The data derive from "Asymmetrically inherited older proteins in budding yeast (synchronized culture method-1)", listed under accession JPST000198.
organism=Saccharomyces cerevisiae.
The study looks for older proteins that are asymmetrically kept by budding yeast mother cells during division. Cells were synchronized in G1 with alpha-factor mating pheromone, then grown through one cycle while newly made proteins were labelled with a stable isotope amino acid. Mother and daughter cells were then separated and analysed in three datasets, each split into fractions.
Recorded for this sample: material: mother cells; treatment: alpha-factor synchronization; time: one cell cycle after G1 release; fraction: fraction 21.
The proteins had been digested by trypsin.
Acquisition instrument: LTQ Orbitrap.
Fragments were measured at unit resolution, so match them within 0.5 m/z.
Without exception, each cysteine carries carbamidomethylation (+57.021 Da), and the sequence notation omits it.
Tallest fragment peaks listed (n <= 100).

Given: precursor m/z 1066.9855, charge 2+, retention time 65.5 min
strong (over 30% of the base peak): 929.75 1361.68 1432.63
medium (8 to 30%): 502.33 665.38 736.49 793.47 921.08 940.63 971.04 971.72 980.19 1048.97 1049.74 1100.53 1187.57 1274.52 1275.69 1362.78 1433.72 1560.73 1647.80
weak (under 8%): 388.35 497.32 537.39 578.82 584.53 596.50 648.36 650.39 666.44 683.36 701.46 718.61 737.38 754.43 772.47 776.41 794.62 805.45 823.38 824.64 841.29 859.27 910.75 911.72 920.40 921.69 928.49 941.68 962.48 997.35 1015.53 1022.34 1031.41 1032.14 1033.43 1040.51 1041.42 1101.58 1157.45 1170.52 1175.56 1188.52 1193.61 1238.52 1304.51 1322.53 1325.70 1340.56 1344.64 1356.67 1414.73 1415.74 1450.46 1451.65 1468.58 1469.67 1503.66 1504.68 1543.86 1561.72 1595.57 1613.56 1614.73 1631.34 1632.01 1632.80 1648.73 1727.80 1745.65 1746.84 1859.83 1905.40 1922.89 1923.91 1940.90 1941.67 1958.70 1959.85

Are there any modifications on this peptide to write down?
No, nothing to report.

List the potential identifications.
1) SSTPLSGAASSSCFQYNNVR (confident, 99%)

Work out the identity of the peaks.
388.35	y3
502.33	y4
665.38	y5
666.44	y5 isotope
683.36	b8-H2O
754.43	b9-H2O
772.47	b9
776.41	y6-NH3
793.47	y6
794.62	y6 isotope
824.64	y15++
928.49	b11-H2O
929.75	y17++
940.63	y7
941.68	y7 isotope
971.04	y18-H2O++
980.19	y18++
1015.53	b12-H2O
1033.43	b12
1100.53	y8
1101.58	y8 isotope
1175.56	b13-H2O
1187.57	y9
1188.52	y9 isotope
1193.61	b13
1274.52	y10
1275.69	y10 isotope
1322.53	b14-H2O
1340.56	b14
1361.68	y11
1362.78	y11 isotope
1414.73	y12-H2O
1432.63	y12
1433.72	y12 isotope
1468.58	b15
1469.67	b15 isotope
1503.66	y13
1504.68	y13 isotope
1560.73	y14
1561.72	y14 isotope
1647.80	y15
1648.73	y15 isotope
1727.80	b17-H2O
1745.65	b17
1746.84	b17 isotope
1859.83	b18

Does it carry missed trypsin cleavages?
Count: 0.

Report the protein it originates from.
UBX domain-containing protein 7 (UBX7, P38349), residues 347 to 366.